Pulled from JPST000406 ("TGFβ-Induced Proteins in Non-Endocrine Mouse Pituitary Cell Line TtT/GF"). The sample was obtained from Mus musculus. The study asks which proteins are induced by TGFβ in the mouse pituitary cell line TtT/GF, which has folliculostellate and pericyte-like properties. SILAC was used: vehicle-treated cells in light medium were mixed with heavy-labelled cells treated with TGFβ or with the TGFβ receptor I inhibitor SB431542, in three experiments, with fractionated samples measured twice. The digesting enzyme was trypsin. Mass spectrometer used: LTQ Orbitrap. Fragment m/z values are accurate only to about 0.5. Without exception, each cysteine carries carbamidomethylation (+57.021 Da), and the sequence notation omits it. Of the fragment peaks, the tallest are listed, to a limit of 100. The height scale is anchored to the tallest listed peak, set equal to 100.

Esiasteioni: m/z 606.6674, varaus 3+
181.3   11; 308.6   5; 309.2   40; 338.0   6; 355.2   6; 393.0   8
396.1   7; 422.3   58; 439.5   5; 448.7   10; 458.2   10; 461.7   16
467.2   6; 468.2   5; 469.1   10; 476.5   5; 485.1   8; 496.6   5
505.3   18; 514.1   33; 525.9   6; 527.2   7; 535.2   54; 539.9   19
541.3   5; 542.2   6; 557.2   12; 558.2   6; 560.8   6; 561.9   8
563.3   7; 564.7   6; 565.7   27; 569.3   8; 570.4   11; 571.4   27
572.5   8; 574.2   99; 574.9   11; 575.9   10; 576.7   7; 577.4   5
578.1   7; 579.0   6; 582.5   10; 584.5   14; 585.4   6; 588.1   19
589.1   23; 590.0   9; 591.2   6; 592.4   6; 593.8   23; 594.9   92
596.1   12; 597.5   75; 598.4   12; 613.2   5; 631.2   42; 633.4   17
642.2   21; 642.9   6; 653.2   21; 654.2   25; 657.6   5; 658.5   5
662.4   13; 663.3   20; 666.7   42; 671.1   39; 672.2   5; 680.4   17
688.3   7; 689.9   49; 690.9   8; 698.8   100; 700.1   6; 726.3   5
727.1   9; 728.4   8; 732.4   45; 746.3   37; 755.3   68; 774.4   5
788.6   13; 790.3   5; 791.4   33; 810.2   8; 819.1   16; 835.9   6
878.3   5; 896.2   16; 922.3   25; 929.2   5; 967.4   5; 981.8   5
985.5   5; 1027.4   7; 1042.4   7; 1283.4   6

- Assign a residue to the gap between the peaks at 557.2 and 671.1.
  Difference 113.9, in line with asparagine (N) (residue mass 114.0).

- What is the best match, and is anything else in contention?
  * QLIMANPQMQQLIQR[+6.0201] (near certain)

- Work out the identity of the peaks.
  181.3  y1
309.2  y2
355.2  b3
422.3  y3
448.7  b8²⁺
458.2  a4
461.7  y7²⁺
505.3  b9-H2O²⁺
514.1  b9²⁺
525.9  y8²⁺
535.2  y4
557.2  b5
574.2  y9²⁺
631.2  y10²⁺
633.4  b11-H2O²⁺
642.2  b11²⁺
653.2  b6-H2O
654.2  b6-NH3
663.3  y5
666.7  y11²⁺
671.1  b6
672.2  b6+i
689.9  b12-H2O²⁺
698.8  b12²⁺
732.4  y12²⁺
746.3  b13-H2O²⁺
755.3  b13²⁺
774.4  y6-NH3
791.4  y6
922.3  y7
1027.4  b9

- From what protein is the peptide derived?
  Ubiquilin-1 (Ubqln1, Q8R317), residues 198 to 212 (shared; other genes: 1).

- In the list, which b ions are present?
  b3, b5, b6, b8, b9, b11, b12 and b13.